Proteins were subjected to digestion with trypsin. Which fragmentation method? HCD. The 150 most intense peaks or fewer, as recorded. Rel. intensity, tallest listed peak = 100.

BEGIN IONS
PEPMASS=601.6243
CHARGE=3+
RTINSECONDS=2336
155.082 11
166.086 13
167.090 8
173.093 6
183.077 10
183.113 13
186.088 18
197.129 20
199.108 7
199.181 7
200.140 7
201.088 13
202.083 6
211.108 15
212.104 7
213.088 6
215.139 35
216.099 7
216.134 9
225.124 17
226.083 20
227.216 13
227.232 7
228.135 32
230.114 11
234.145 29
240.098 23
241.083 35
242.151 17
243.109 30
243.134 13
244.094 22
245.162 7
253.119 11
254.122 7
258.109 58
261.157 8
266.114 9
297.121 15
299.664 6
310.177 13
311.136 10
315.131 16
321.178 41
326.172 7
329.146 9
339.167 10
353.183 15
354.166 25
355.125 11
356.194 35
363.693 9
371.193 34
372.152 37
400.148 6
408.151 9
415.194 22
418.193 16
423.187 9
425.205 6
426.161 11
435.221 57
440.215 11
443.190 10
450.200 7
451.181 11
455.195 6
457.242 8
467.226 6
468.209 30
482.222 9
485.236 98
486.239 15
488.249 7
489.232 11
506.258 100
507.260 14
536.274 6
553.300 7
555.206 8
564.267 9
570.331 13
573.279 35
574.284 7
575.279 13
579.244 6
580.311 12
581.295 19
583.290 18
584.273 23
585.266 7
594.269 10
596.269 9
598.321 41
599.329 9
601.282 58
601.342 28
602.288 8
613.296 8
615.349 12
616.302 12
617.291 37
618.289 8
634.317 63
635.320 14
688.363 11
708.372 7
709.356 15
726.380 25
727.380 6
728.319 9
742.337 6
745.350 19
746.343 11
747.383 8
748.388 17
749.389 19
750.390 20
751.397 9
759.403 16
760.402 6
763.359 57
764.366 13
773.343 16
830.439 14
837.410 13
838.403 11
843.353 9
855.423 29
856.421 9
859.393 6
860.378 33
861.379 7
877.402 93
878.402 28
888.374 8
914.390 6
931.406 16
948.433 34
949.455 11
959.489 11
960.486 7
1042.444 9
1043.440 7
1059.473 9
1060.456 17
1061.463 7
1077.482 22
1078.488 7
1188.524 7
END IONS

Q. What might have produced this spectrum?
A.
1. LNQELQEANEQANSSK (confidence 0.99)

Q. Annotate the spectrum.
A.
506.258	y5
485.236	b4
877.402	y8
634.317	y6
258.109	internal QE
435.221	y4
763.359	y7
321.178	y3
598.321	b5
617.291	y6-NH3
372.152	internal NQE
215.139	internal EL-CO
356.194	b3
371.193	internal QEL
948.433	y9
860.378	y8-NH3
228.135	b2
468.209	b4-NH3
243.109	internal NQ
855.423	b7
234.145	y2
878.402	y8 isotope
726.380	b6
240.098	internal QE-H2O
244.094	internal NE
1077.482	y10
226.083	internal NE-H2O
581.295	b5-NH3
745.350	y7-H2O
186.088	internal AN
242.151	internal LQ
1060.456	y10-NH3
225.124	internal EL-H2O
315.131	internal EAN
931.406	y9-NH3
418.193	y4-NH3
709.356	b6-NH3
353.183	internal QEL-H2O
211.108	b2-NH3
486.239	b4 isotope
297.121	internal EAN-H2O
507.260	y5 isotope
635.320	y6 isotope
764.366	y7 isotope
243.134	internal EL
837.410	b7-H2O
201.088	internal EA
580.311	b5-H2O
616.302	y6-H2O
230.114	internal QE-CO
489.232	y5-NH3
339.167	b3-NH3
443.190	internal QEAN
183.077	internal EA-H2O
311.136	internal QEA-H2O
594.269	y11-H2O++
329.146	internal QEA
599.329	b5 isotope
856.421	b7 isotope
1059.473	y10-H2O
216.134	y2-H2O
618.289	y6-NH3 isotope
457.242	a4
861.379	y8-NH3 isotope
1061.463	y10-NH3 isotope
1188.524	y11-NH3
216.099	internal NE-CO
488.249	y5-H2O
1078.488	y10 isotope
708.372	b6-H2O
200.140	a2
727.380	b6 isotope
173.093	internal EA-CO
467.226	b4-H2O
202.083	internal NS
859.393	y8-H2O

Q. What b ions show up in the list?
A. b2, b3, b4, b5, b6 and b7.

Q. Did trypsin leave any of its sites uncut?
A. Missed cleavages: none.

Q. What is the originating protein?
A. Sarcolemma associated protein (slmapb, Q7ZVP6), residues 37 to 52.

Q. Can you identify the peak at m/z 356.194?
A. Ion: b3. m/z: 356.194. Corresponds to the first 3 residues (LNQ), charge 1+.